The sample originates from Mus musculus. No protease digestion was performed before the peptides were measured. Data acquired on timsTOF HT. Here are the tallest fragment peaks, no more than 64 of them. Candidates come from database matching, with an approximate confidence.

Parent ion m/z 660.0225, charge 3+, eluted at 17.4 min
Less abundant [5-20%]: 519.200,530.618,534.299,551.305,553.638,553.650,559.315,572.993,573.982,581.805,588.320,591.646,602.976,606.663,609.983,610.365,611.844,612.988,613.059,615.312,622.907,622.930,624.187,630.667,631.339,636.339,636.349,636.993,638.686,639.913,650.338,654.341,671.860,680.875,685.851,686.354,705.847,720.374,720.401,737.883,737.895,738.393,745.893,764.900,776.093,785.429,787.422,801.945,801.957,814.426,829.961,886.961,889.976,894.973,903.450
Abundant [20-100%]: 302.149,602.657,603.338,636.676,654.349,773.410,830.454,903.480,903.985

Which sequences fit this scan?
ATFIADHIRHHAKYLNA (99%)

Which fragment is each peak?
m/z 773.410: y13 2+
m/z 603.338: y10-NH3 2+
m/z 602.657: y15 3+
m/z 636.676: y16 3+ isotope
m/z 302.149: b3-H2O
m/z 903.480: y15 2+
m/z 894.973: y15-NH3 2+
m/z 829.961: y14 2+
m/z 636.339: y16 3+
m/z 764.900: y13-NH3 2+
m/z 737.883: y12 2+
m/z 650.338: b11 2+
m/z 671.860: y11-NH3 2+
m/z 686.354: b12 2+ isotope
m/z 611.844: y10 2+
m/z 581.805: b10 2+
m/z 654.341: prec-NH3 3+
m/z 685.851: b12 2+